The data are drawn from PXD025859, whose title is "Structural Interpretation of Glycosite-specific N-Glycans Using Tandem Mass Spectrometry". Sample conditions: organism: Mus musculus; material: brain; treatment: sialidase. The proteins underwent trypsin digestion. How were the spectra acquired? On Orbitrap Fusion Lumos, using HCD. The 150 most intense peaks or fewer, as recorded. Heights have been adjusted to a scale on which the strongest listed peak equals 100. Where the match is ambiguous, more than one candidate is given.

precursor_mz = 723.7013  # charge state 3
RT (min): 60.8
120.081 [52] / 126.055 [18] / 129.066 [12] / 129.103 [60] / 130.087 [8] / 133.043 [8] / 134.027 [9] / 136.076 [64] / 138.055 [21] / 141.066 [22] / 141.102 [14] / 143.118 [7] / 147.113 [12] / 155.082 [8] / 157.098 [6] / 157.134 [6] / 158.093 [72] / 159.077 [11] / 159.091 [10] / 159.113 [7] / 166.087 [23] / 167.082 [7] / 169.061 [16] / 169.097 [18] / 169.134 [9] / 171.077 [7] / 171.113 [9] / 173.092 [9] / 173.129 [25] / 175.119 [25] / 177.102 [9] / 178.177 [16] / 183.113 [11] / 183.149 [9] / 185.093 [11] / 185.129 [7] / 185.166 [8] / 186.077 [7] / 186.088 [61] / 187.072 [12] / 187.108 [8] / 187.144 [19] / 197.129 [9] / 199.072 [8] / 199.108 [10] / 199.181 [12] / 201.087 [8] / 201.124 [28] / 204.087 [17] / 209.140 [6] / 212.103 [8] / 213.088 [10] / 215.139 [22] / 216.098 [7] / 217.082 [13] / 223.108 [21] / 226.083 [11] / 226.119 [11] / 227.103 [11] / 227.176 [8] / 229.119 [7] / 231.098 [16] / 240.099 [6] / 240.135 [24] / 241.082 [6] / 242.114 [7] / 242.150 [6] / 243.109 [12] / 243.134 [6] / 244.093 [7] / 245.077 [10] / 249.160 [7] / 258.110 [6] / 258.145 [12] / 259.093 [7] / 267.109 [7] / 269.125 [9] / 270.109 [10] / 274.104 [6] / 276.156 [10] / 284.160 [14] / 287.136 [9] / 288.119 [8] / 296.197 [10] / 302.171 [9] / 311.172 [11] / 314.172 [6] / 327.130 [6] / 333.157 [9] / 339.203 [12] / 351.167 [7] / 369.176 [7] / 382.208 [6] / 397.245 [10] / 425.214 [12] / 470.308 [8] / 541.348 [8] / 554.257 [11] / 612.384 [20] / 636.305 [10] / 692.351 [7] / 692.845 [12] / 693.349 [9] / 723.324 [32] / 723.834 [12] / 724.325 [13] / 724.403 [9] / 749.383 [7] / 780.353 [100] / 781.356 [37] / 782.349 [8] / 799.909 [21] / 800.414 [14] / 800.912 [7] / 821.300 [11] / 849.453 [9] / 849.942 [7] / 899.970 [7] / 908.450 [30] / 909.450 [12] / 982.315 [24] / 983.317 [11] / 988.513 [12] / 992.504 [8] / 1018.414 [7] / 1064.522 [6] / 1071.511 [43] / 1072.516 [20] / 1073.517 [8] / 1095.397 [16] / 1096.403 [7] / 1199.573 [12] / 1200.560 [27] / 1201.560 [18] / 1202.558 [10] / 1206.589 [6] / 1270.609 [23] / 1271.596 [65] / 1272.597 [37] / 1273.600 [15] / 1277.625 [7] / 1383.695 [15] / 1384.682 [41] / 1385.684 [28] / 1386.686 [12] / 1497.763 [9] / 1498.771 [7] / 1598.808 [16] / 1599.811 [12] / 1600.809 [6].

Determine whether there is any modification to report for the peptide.
Yes. To be listed: deamidation on Q11.

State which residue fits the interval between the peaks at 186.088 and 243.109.
The residue mass of glycine (G) is 57.021, which matches the gap of 57.021.

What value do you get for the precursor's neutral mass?
2168.082 Da, i.e. (m/z − 1.00728) × 3.

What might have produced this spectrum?
- NAGQTVTIIAQ[Deamidated]YKPEEYSR	confident, 98%

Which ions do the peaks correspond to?
175.119 -> y1, 425.214 -> y3, 554.257 -> y4, 780.353 -> y6, 908.450 -> y7, 1071.511 -> y8, 1200.560 -> y9, 1271.596 -> y10, 636.305 -> y10^2+, 1384.682 -> y11, 692.845 -> y11^2+, 1497.763 -> y12, 749.383 -> y12^2+, 1598.808 -> y13, 799.909 -> y13^2+, 849.453 -> y14^2+, 899.970 -> y15^2+, 992.504 -> y17^2+, 186.088 -> b2, 243.109 -> b3, 169.061 -> b2-17, 226.083 -> b3-17, 158.093 -> a2, 129.066 -> internal AG, 157.134 -> internal IA-28, 173.092 -> internal AQ[Deamidated]-28, 173.129 -> internal TV-28, 183.113 -> internal TV-18, 185.129 -> internal IA, 187.144 -> internal TI-28, 197.129 -> internal TI-18, 199.108 -> internal PE-28, 199.181 -> internal II-28, 201.087 -> internal AQ[Deamidated], 201.124 -> internal TV, 215.139 -> internal TI, 227.103 -> internal PE, 227.176 -> internal II, 231.098 -> internal EE-28, 241.082 -> internal EE-18, 259.093 -> internal EE, 269.125 -> internal GQT-18, 284.160 -> internal TVT-18, 287.136 -> internal GQT, 302.171 -> internal TVT, 314.172 -> internal IAQ[Deamidated], 136.076 -> imm Y, 693.349 -> y11^2+ 13C, 781.356 -> y6 13C, 800.414 -> y13^2+ 13C, 800.912 -> y13^2+ 13C2, 909.450 -> y7 13C, 1072.516 -> y8 13C, 1073.517 -> y8 13C2, 1201.560 -> y9 13C, 1202.558 -> y9 13C2, 1272.597 -> y10 13C, 1273.600 -> y10 13C2, 1385.684 -> y11 13C, 1386.686 -> y11 13C2, 1498.771 -> y12 13C, 1599.811 -> y13 13C, 1600.809 -> y13 13C2

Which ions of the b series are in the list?
b2 and b3.

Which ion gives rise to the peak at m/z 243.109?
Identity of m/z 243.109: b3 - the first 3 residues (NAG), charge 1+.